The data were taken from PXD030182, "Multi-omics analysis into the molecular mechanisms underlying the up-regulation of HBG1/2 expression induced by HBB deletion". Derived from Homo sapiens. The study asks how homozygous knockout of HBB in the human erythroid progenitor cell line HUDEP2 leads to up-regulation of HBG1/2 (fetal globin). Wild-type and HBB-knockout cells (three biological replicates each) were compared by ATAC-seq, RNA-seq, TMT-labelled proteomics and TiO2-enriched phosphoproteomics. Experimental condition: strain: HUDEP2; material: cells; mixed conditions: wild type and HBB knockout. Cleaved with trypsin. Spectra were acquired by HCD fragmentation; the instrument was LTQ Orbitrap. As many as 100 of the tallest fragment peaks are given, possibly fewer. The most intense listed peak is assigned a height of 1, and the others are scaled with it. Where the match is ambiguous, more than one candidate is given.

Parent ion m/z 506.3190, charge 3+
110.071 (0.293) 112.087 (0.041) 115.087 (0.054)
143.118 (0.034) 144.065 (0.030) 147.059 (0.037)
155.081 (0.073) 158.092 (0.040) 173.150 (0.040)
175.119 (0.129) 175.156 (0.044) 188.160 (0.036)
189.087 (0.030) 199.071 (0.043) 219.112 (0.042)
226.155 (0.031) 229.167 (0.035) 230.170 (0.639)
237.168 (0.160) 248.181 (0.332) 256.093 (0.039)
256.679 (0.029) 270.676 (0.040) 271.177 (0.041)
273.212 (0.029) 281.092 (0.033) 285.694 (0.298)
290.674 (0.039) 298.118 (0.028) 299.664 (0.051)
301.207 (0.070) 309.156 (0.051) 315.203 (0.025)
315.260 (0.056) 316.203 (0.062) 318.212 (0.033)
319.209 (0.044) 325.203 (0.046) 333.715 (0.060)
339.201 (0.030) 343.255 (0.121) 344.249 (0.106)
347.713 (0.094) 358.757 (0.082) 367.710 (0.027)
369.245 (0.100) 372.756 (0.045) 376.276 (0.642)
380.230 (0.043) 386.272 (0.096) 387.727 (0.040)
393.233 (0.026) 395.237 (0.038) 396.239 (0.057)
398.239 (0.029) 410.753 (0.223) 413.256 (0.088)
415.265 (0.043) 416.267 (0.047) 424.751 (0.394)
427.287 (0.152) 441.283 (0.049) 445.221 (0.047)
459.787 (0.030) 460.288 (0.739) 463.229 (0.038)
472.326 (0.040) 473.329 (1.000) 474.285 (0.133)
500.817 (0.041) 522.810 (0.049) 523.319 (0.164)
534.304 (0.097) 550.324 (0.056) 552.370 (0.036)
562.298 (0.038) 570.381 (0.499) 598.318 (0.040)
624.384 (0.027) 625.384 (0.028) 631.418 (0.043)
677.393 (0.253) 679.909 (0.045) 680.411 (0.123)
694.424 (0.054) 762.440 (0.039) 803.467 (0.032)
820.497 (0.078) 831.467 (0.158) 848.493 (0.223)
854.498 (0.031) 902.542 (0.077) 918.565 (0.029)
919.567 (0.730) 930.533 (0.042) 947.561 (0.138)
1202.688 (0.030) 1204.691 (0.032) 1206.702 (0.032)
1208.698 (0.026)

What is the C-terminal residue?
Lysine, written K.

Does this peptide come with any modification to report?
Yes; a TMT 6/10/11-plex tag on the N-terminus and a TMT 6/10/11-plex tag on K11.

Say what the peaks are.
376.276 y1 +K(+229.16); 473.329 y2 +P; 237.168 y2(2+); 570.381 y3 +P; 285.694 y3(2+); 386.272 b1 +(+229.16)-R; 270.676 b3(2+) +PG; 694.424 b5 +PG; 347.713 b5(2+); 396.239 b6(2+) +P; 848.493 b7 +G; 424.751 b7(2+); 947.561 b8 +V; 474.285 b8(2+); 522.810 b9(2+) +P; 552.370 y3-H2O; 523.319 b3-NH3; 677.393 b5-NH3; 339.201 b5-NH3(2+); 387.727 b6-NH3(2+); 831.467 b7-NH3; 930.533 b8-NH3; 820.497 a7; 919.567 a8; 155.081 PG internal; 309.156 PGPG internal; 463.229 PGPGPG internal; 112.087 R-NH3 immonium; 230.170 intact tag

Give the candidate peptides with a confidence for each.
(+229.16)-RPGPGPGVPPK(+229.16)
How sure: 0.99
Next best: -

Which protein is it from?
DNA polymerase delta catalytic subunit (POLD1, P28340), residues 6 to 16.